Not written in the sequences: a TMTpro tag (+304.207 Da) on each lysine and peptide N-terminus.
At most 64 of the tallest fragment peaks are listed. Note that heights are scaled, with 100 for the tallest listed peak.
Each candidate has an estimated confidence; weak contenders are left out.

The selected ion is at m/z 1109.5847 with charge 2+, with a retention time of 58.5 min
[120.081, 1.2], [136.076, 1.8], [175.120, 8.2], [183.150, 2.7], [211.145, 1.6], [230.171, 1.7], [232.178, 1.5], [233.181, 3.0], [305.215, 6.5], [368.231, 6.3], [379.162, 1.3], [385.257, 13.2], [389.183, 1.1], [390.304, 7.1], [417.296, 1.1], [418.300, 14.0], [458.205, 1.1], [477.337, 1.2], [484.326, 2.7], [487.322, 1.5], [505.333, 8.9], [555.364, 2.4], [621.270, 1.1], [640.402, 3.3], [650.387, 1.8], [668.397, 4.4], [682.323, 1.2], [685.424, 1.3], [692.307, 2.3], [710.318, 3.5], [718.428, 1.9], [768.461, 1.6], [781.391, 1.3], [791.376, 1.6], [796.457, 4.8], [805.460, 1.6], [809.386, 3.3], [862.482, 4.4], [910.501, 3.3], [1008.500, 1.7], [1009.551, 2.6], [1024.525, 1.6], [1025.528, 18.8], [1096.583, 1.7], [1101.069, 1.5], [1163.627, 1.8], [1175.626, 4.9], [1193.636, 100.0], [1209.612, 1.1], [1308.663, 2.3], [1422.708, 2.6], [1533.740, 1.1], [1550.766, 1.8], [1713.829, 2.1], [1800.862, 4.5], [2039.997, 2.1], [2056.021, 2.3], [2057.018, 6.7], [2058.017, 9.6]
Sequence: LSYQNDPSFGSYAVPIR - 0.99
Modifications: only the fixed ones
Monoisotopic mass: 2217.1391 Da
Precursor mass error: +7.1 ppm
Backbone bonds with an ion: 15 of 16
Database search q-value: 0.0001
Measured neutral mass: 2217.155 Da
Marked peaks: imm. F (120.081), imm. Y (136.076), y1 (175.120), int PI-CO (183.150), int PI (211.145), intact tag (305.215), y3-NH3 (368.231), int SYQ (379.162), y3 (385.257), int PSFG (389.183), a1 (390.304), b1 (418.300), a2 (477.337), y4 (484.326), b2-H2O (487.322), b2 (505.333), y5 (555.364), a3 (640.402), b3-H2O (650.387), b3 (668.397), y6 (718.428), a4 (768.461), b4 (796.457), y7 (805.460), y8 (862.482), b5 (910.501), b6-NH3 (1008.500), y9 (1009.551), b6 (1025.528), y10 (1096.583), precursor-NH3++ (1101.069), y11-H2O (1175.626), y11 (1193.636), b8 (1209.612), y12 (1308.663), y13 (1422.708), y14-NH3 (1533.740), y14 (1550.766), y15 (1713.829), y16 (1800.862)

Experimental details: Organism(s): Mus musculus. Experimental condition: run type: fraction series; material: liver; fraction: 48. Protein cleavage by trypsin. Instrument: Orbitrap Exploris 480, HCD.